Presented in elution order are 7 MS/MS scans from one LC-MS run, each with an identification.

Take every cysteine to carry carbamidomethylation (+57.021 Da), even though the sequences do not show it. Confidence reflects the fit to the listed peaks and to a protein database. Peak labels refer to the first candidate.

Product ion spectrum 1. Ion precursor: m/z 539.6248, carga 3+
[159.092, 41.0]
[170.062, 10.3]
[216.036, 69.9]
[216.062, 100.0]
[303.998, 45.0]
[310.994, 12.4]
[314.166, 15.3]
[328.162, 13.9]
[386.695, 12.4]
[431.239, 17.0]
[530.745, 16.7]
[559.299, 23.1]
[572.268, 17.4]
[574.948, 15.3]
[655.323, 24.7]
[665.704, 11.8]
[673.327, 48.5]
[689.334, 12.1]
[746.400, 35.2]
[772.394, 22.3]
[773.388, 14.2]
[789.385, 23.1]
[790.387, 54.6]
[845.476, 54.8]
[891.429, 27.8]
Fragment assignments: {"y(6)": 746.400, "y(7) +V": 845.476, "b(5)": 572.268, "b(6) +T": 673.327, "b(7) +V": 772.394, "b(7)(2+)": 386.695, "b(6)-H2O": 655.323, "b(6)-H2O(2+)": 328.162}
ID: REATNTVVVQEDKK
Probability correct: 90%
Chemical formula: C67H117N21O25
Mass error: -0.2 ppm
Cleavages seen: 4 of 13
Residues the ladder does not order: R1-N5, V9-K14

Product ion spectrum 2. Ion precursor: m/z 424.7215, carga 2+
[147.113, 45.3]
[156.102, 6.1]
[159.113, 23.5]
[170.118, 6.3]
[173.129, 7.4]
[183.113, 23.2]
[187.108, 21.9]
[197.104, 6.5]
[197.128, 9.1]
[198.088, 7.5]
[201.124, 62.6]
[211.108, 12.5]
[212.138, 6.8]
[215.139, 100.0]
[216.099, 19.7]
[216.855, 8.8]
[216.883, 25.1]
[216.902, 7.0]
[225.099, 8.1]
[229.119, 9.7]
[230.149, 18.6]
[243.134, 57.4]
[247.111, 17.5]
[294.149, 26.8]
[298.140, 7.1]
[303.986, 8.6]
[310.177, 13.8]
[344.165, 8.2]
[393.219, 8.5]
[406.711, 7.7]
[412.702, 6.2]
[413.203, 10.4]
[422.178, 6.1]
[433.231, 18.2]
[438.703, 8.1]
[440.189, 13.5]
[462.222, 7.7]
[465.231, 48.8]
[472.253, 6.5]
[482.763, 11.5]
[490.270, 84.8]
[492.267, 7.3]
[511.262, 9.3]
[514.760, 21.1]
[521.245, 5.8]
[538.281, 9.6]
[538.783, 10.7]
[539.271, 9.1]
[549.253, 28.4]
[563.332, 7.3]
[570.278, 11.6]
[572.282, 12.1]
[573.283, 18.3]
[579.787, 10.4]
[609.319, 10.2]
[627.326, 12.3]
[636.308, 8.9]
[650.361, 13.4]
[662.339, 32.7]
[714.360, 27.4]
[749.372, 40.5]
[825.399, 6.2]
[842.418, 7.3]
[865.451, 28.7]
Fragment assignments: {"y(1) +K": 147.113, "y(4) +GEE": 462.222, "y(5) +S": 549.253, "y(6) +I": 662.339, "y(7) +S": 749.372, "b(2) +VS": 187.108, "b(6)": 573.283, "a(2)": 159.113}
ID: VSISGEEK
Probability correct: 99%
Chemical formula: C35H61N9O15
Mass error: -0.3 ppm
Cleavages seen: 6 of 7
Residues the ladder does not order: G5-E6
Probable co-eluting peptide: IEVSQSHPVM(ox)K, 3+, precursor 424.22. Ions: b(2) 243.134, y(2) 294.149, y(3) 393.219, y(4) 490.270, y(5) 627.326, y(6) 714.360, y(7) 842.418

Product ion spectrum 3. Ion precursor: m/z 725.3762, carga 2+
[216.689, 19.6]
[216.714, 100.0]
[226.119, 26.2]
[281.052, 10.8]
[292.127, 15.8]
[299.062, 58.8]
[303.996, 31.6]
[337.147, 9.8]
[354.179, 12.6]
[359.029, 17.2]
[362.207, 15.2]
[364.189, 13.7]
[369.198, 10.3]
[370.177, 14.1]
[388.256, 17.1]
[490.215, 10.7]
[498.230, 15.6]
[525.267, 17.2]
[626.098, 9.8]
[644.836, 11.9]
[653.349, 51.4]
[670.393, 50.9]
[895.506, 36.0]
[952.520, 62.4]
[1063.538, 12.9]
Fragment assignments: {"y(4)": 388.256, "y(7) +PGQ": 670.393, "y(9) +PQ": 895.506, "y(10) +G": 952.520, "y(13)(2+) +PQQ": 653.349, "b(4)": 370.177, "b(5) +Q": 498.230, "y(11)-NH3": 1063.538, "y(13)-NH3(2+)": 644.836, "internal PQ": 226.119, "internal PQQ": 354.179}
ID: SGPQQGPQPGQLGAK
Probability correct: 90%
Chemical formula: C61H100N20O21
Mass error: +0.5 ppm
Cleavages seen: 6 of 14
Residues the ladder does not order: S1-G2, P3-Q4, P7-Q8, P9-Q11, L12-K15

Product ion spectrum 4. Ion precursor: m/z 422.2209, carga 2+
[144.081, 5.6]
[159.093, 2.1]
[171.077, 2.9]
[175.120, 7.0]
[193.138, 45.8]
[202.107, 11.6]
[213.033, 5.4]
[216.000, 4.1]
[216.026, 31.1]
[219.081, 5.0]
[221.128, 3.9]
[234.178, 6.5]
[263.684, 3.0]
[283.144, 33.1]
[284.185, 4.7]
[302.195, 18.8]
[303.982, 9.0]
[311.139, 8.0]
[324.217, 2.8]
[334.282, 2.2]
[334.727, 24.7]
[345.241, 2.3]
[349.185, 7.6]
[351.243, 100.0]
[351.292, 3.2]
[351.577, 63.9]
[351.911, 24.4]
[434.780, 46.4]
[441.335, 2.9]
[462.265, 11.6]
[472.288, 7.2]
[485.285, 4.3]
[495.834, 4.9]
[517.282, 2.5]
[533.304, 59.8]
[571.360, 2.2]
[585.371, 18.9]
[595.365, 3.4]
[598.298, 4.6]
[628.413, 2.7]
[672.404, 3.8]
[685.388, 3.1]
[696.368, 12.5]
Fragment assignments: {"y(1) +R": 175.120, "y(3) +SS": 349.185, "y(4) +L": 462.265, "y(5) +A": 533.304, "y(6) +Y": 696.368, "b(2) +FY": 311.139, "a(2)": 283.144}
ID: FYALSSR
Probability correct: 90%
Chemical formula: C39H58N10O11
Mass error: -1.7 ppm
Cleavages seen: 5 of 6
Residues the ladder does not order: none

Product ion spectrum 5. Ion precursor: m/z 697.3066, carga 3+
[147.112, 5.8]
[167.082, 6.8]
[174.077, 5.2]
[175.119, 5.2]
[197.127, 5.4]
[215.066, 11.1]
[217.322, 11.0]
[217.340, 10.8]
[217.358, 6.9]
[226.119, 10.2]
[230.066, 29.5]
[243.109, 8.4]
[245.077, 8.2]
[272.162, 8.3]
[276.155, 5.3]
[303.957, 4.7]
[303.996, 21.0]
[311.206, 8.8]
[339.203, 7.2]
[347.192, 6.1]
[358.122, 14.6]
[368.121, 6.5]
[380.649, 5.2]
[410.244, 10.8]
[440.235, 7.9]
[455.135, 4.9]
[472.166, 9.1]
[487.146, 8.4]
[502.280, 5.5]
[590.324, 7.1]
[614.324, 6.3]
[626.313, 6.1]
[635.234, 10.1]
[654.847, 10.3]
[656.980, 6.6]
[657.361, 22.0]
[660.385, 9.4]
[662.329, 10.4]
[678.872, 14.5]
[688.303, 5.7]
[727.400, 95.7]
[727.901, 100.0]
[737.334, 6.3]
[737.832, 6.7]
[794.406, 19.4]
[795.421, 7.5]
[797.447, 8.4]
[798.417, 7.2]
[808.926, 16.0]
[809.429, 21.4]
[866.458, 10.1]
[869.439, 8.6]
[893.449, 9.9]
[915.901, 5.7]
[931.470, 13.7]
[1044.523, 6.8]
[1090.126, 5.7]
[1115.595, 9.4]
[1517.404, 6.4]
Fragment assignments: {"y(1) +R": 175.119, "y(3) +HQ": 440.235, "y(4) +W": 626.313, "y(7) +ATA": 869.439, "y(13)(2+)": 737.334, "y(16)(2+) +DEL": 915.901, "b(4)-NH3": 487.146, "y(13)(2+) isotope": 737.832}
ID: QMDELVDM(ox)GGEATAWHQR
Probability correct: 90%
Chemical formula: C86H132N26O31S2
Mass error: -0.6 ppm
Cleavages seen: 6 of 17
Residues the ladder does not order: Q1-M2, D3-L5, V6-E11, A12-A14, H16-Q17

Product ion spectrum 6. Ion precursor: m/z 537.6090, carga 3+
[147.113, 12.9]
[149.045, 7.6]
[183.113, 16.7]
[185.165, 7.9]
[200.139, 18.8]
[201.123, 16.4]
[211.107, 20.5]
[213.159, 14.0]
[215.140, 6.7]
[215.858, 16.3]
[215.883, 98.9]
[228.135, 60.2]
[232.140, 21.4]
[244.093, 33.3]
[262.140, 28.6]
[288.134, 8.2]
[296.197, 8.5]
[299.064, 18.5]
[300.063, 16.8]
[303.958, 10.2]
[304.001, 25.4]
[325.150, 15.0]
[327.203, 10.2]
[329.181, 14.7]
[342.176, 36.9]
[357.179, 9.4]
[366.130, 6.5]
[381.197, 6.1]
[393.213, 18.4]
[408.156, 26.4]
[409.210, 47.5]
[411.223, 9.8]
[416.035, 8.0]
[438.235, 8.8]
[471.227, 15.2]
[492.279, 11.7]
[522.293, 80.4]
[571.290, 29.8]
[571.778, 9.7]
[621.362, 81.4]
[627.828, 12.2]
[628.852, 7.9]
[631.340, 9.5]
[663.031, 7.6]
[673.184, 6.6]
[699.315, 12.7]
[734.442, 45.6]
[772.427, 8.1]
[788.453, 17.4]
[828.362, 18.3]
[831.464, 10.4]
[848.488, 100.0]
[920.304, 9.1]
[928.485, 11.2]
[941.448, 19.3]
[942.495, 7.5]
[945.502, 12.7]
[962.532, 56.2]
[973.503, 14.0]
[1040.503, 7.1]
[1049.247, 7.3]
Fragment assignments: {"y(2) +GR": 232.140, "y(6)": 699.315, "y(7) +E": 828.362, "y(8) +L": 941.448, "y(8)(2+)": 471.227, "y(9) +V": 1040.503, "y(10)(2+) +T": 571.290, "y(11)(2+) +I": 627.828, "b(3) +AGD": 244.093, "b(4) +I": 357.179, "a(4)": 329.181}
ID: AGDIITVLEQHSDGR
Probability correct: 90%
Chemical formula: C67H111N21O25
Mass error: -0.5 ppm
Cleavages seen: 8 of 14
Residues the ladder does not order: A1-D3, Q10-D13, G14-R15

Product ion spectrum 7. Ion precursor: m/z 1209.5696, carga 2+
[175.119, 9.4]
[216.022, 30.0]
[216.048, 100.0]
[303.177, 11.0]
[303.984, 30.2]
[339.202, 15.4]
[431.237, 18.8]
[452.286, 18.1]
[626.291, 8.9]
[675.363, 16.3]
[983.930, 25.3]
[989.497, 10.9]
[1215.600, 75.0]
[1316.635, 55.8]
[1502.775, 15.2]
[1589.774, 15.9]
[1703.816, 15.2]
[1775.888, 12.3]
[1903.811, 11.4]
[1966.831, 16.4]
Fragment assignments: {"y(1) +R": 175.119, "y(2) +Q": 303.177, "y(3) +Q": 431.237, "y(5) +ML": 675.363, "y(7) +QW": 989.497, "y(9) +PE": 1215.600, "y(10) +T": 1316.635, "y(13) +SSV": 1589.774, "y(14) +N": 1703.816}
ID: VTADGEAANSSVTPEQWMLQQR
Probability correct: 90%
Chemical formula: C101H160N30O37S
Mass error: -1.4 ppm
Cleavages seen: 9 of 21
Residues the ladder does not order: V1-A8, S10-V12, P14-E15, Q16-W17, M18-L19

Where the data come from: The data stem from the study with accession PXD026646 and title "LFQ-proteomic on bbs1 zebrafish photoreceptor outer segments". The analysed material came from Danio rerio. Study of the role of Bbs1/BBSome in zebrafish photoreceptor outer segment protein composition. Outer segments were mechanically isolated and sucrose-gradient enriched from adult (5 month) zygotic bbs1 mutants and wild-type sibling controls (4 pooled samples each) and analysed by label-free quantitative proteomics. Sample conditions: material: photoreceptor outer segments (retina); genotype: bbs1 knockout; time: adult, 5 months; extract: sucrose gradient enriched outer segments. Digestion was done with trypsin. MS2 spectra: HCD, acquired on Q Exactive HF.